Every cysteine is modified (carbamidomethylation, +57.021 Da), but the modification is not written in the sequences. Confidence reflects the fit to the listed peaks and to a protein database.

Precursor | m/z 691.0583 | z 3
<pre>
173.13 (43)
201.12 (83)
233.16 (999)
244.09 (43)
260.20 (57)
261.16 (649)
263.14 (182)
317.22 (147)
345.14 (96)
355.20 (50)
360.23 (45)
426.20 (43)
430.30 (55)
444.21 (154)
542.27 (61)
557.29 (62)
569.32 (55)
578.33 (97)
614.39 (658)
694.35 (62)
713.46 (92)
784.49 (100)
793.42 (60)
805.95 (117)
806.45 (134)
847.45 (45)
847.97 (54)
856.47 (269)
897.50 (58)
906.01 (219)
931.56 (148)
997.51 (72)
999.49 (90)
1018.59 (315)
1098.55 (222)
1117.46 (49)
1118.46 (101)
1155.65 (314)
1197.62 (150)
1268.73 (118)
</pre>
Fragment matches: 173.13 [int(VT-CO)], 201.12 [int(VT)], 233.16 [a2], 244.09 [int(GAD)], 260.20 [y2], 261.16 [b2], 317.22 [y3], 345.14 [int(TGAD)], 355.20 [int(AVPS)], 360.23 [b3], 430.30 [y4], 569.32 [y11-H2O(2+)], 578.33 [y11(2+)], 614.39 [y6], 713.46 [y7], 784.49 [y8], 805.95 [y16(2+)], 806.45 [y16(2+)+i], 847.97 [y17-NH3(2+)], 856.47 [y17(2+)], 906.01 [y18(2+)], 931.56 [y9], 1018.59 [y10], 1155.65 [y11], 1268.73 [y12]
Matches:
1) FLVTGADVLHSFAVPSLGLK - 0.99
Molecular formula: C98H155N23O26
Calculated mass: 2070.1514 Da
Mass error: +0.8 ppm
Matched intensity: 78%
Bond coverage: 13 of 19
Observed mass: 2070.153 Da

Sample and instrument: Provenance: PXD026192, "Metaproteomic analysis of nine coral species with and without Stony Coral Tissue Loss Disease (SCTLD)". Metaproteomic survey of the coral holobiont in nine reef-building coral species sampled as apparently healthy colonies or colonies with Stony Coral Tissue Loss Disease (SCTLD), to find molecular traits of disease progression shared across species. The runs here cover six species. Sample conditions: organism: Dichocoenia stokesii; material: coral nubbin (tissue with skeleton). Digestion enzyme: trypsin. Acquisition was done on Orbitrap Fusion Lumos.